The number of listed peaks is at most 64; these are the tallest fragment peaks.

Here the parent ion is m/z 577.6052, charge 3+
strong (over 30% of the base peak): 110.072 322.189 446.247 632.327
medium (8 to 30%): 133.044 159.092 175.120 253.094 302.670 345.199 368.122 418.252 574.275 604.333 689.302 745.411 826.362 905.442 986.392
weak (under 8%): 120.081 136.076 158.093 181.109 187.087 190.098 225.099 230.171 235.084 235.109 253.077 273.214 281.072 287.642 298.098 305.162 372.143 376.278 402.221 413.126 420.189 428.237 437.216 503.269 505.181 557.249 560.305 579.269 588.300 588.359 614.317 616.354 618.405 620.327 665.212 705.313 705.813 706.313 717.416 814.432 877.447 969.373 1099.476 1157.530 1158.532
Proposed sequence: (tmt)-DTWIC(cam)HDHDFR
Reliability: 0.99
Close rivals: none found
Intensity explained: 87% | Bond coverage: 10 of 10 | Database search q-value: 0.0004 | Protein match: Glycosyl transferase family 2 (Dhaf_4180, B8FTU6) | Location: 247-257 | Neutral mass: 1729.794 Da | Residues the ladder does not order: none
Annotation: 175.120 y1, 322.189 y2, 437.216 y3, 574.275 y4, 287.642 y4^2, 689.302 y5, 826.362 y6, 986.392 y7, 1099.476 y8, 345.199 b1, 446.247 b2, 632.327 b3, 745.411 b4, 905.442 b5, 1157.530 b7, 579.269 b7^2, 705.313 b9^2, 158.093 y1-17, 305.162 y2-17, 420.189 y3-17, 557.249 y4-17, 969.373 y7-17, 428.237 b2-18, 614.317 b3-18, 418.252 a2, 604.333 a3, 717.416 a4, 877.447 a5, 225.099 internal-HD-28, 253.094 internal-HD, 298.098 internal-C(cam)H, 368.122 internal-DHD, 413.126 internal-C(cam)HD, 505.181 internal-HDHD, 110.072 imm H, 120.081 imm F, 133.044 imm C(cam), 159.092 imm W, 230.171 intact tag, 705.813 b9^2 M+1, 706.313 b9^2 M+2

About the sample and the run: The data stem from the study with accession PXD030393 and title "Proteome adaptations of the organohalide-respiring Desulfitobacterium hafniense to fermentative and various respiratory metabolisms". Species of origin: Desulfitobacterium hafniense DCB-2. Experimental condition: strain: DCB-2; material: cells; extract: OFF-Gel peptide fraction; fraction: 04. Digestion: trypsin. For these measurements the instrument was Orbitrap Fusion Lumos and fragmentation was done by HCD.